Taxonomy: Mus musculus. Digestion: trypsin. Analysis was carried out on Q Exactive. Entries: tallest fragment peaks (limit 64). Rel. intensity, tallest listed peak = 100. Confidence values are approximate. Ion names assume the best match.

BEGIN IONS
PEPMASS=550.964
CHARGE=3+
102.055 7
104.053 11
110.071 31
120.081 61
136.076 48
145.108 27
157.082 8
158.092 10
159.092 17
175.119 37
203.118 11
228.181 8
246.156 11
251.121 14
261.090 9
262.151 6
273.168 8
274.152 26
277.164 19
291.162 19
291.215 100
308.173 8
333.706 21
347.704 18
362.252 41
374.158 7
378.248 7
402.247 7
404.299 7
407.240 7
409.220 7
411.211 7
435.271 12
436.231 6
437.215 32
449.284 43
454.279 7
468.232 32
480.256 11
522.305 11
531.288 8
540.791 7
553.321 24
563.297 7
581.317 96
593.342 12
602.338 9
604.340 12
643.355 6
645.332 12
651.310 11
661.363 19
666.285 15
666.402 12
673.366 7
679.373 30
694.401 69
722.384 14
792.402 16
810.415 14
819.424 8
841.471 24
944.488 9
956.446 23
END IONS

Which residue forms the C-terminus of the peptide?
K (lysine).

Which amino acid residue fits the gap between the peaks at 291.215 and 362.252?
Measured gap 71.037 versus residue mass 71.037: a match to alanine (A).

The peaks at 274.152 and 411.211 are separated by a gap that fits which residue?
Here the gap is 137.059, a match for histidine (H) with its residue mass of 137.059.

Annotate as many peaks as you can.
291.22 (y(1)), 362.25 (y(2)), 449.28 (y(3)), 679.37 (y(5)), 810.42 (y(6)), 274.15 (b(1)), 411.21 (b(2)), 468.23 (b(3)), 581.32 (b(4)), 291.16 (b(4)(2+)), 694.40 (b(5)), 347.70 (b(5)(2+)), 841.47 (b(6)), 661.36 (y(5)-18), 792.40 (y(6)-18), 246.16 (a(1)), 553.32 (a(4)), 666.40 (a(5)), 261.09 (internal ME), 308.17 (internal HGL), 102.06 (imm E), 104.05 (imm M), 110.07 (imm H), 120.08 (imm F), 145.11 (intact tag)

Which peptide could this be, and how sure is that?
(+144.10)-EHGLIFMETSAK(+144.10) 99%

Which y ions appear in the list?
y1, y2, y3, y5 and y6.

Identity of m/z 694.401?
m/z 694.401 is b(5): the first 5 residues (EHGLI), charge 1+.

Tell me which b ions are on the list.
b1, b2, b3, b4, b5 and b6.